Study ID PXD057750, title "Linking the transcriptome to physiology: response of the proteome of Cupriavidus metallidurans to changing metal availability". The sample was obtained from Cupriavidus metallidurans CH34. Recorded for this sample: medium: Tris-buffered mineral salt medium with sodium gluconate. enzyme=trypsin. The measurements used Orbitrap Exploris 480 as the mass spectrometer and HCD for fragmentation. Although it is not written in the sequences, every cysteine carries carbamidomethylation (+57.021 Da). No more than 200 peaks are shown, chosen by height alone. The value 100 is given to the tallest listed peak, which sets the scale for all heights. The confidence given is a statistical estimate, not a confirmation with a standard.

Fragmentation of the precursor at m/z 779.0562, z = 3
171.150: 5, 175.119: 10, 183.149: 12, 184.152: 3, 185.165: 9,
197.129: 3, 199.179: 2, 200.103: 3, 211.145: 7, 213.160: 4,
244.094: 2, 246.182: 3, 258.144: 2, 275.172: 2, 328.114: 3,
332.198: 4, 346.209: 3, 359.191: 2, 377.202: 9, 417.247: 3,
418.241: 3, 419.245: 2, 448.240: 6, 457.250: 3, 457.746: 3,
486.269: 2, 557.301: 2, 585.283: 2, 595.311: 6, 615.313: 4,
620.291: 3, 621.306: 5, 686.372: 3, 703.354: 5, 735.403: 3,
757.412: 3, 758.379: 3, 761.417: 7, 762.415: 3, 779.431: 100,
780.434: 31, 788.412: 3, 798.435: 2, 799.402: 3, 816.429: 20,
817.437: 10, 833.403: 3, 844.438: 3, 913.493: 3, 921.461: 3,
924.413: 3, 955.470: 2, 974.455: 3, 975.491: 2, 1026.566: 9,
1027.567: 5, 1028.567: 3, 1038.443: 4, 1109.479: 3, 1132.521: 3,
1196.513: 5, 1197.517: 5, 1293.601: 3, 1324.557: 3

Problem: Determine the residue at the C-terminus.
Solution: K = lysine.

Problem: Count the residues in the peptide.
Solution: 22 residues.

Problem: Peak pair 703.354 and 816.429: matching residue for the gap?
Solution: The gap is 113.075, which matches leucine or isoleucine (L/I), residue mass 113.084.

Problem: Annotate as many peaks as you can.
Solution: 275.17 y2, 346.21 y3, 417.25 y4, 1038.44 y9, 1109.48 y10, 1196.51 y11, 703.35 b7, 816.43 b8, 457.25 b9^2, 1026.57 b10, 258.14 y2-17, 1132.52 y11-64, 799.40 b8-17, 448.24 b9-18^2, 817.44 b8 M+1, 1027.57 b10 M+1, 1028.57 b10 M+2, 1197.52 y11 M+1

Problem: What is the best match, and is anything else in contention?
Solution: KMLADSGLPIISADTM[Oxidation]EEAAQK (confidence 99%)

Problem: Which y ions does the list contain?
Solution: y2, y3, y4, y9, y10 and y11.

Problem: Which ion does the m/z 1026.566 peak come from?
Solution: The signal at m/z 1026.566 corresponds to b10, namely the first 10 residues (KMLADSGLPI), charge 1+.

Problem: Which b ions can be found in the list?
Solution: b7, b8, b9 and b10.